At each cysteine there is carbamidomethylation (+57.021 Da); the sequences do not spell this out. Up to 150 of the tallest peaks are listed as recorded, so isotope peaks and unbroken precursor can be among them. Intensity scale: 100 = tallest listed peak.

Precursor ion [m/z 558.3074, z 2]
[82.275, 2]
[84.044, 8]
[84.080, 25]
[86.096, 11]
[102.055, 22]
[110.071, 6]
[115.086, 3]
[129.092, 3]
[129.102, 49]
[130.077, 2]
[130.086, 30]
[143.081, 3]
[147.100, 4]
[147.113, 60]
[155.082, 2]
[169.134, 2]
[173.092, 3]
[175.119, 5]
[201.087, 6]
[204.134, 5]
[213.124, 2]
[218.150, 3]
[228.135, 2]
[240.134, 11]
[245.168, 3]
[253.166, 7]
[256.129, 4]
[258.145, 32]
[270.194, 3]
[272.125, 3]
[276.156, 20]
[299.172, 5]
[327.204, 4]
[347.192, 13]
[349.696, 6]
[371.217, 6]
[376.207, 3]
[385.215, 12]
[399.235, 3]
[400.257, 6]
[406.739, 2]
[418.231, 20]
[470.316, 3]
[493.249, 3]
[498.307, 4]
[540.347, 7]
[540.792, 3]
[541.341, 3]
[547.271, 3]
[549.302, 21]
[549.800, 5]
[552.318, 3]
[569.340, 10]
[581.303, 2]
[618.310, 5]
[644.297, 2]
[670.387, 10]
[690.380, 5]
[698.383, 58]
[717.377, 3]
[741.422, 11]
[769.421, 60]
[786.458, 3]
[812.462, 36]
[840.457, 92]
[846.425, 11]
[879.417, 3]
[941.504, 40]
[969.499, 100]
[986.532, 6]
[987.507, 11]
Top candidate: LREVAEAAEK - 99%
PTMs: none
Chemical formula: C47H82N14O17
Theoretical neutral mass: 1114.5982 Da
Mass error: +1.8 ppm
Explained intensity: 86%
Cleavages seen: 8 of 9
Protein match: SWI2/SNF2-containing protein RAD16 (RAD16, S8GFC4)
Protein positions: 807-816
Measured neutral mass: 1114.600 Da
Order not shown by the fragments: L1-R2
Peak identities: 147.11 -> y1, 276.16 -> y2, 347.19 -> y3, 418.23 -> y4, 547.27 -> y5, 618.31 -> y6, 717.38 -> y7, 846.43 -> y8, 270.19 -> b2, 399.24 -> b3, 498.31 -> b4, 569.34 -> b5, 698.38 -> b6, 349.70 -> b6++, 769.42 -> b7, 385.22 -> b7++, 840.46 -> b8, 969.50 -> b9, 129.10 -> y1-H2O, 130.09 -> y1-NH3, 258.15 -> y2-H2O, 493.25 -> y9-NH3++, 253.17 -> b2-NH3, 552.32 -> b5-NH3, 376.21 -> b7-H2O++, 670.39 -> a6, 741.42 -> a7, 812.46 -> a8, 941.50 -> a9, 549.30 -> parent-H2O++, 115.09 -> internal-AA-CO, 143.08 -> internal-AA, 173.09 -> internal-AE-CO, 201.09 -> internal-AE, 272.13 -> internal-AEA, 84.04 -> immonium E-H2O, 84.08 -> immonium K-NH3, 86.10 -> immonium L/I, 102.06 -> immonium E, 549.80 -> parent-H2O++ isotope

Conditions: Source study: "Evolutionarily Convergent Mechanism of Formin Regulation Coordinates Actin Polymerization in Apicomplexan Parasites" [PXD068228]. Organism of origin: Toxoplasma gondii ME49. Recorded for this sample: strain: ME49; extract: in-gel tryptic digest. Digestion enzyme: trypsin. Acquired on Orbitrap Eclipse.